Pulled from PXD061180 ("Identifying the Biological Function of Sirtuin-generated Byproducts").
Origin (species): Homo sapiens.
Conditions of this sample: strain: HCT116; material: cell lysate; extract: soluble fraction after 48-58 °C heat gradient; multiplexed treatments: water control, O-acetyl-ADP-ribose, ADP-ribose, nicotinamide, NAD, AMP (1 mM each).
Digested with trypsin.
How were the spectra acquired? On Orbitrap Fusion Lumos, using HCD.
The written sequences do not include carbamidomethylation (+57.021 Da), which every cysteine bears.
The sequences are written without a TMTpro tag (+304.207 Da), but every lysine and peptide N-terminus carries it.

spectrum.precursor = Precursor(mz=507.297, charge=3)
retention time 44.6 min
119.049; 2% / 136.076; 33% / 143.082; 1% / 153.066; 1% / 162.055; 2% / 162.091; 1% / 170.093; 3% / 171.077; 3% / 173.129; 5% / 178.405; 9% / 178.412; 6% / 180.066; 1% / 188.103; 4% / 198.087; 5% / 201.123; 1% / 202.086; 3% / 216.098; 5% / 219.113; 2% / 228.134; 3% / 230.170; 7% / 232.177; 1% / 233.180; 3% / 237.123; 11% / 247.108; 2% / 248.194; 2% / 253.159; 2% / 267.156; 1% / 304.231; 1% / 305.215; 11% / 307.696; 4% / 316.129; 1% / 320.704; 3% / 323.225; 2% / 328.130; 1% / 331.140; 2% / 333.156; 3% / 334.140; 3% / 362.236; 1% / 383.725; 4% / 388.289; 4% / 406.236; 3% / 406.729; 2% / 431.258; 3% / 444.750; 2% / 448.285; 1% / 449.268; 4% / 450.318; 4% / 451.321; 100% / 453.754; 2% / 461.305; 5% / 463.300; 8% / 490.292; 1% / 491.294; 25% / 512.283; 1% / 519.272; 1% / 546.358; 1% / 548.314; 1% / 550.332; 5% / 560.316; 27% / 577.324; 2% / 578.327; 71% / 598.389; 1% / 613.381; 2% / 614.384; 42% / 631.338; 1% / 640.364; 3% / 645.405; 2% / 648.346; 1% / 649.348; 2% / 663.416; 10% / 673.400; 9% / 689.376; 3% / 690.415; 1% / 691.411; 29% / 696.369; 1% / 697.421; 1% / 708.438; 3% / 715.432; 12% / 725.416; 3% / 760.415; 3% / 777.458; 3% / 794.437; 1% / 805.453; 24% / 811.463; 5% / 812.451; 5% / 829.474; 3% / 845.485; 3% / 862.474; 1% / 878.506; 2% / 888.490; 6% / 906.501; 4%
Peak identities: y1 (451.321) | b2 (578.327) | y2 (614.384) | imm Y (136.076) | b3 (691.411) | b2-H2O (560.316) | b1 (491.294) | b4 (805.453) | y3 (715.432) | tag ion (305.215) | a3 (663.416) | b3-H2O (673.400) | a1 (463.300) | b5-H2O (888.490) | a2 (550.332) | NT internal (216.098) | NT-H2O internal (198.087) | y4-NH3 (812.451) | y4-H2O (811.463) | SL-CO internal (173.129) | b5 (906.501) | y2++ (307.696) | NT-CO internal (188.103) | y4 (829.474) | y4-H2O++ (406.236) | a4 (777.458) | LN internal (228.134) | a5 (878.506) | y4-NH3++ (406.729) | y3-H2O (697.421) | SL internal (201.123)
Peptide matches:
  WSLNTYK, probability 98%
Elemental formula: C59[13C]14H112N12[15N]4O18
Share of listed intensity explained: 76%
Cleavages seen: 6 of 6
Protein match: Arfaptin-1 (ARFIP1, P53367)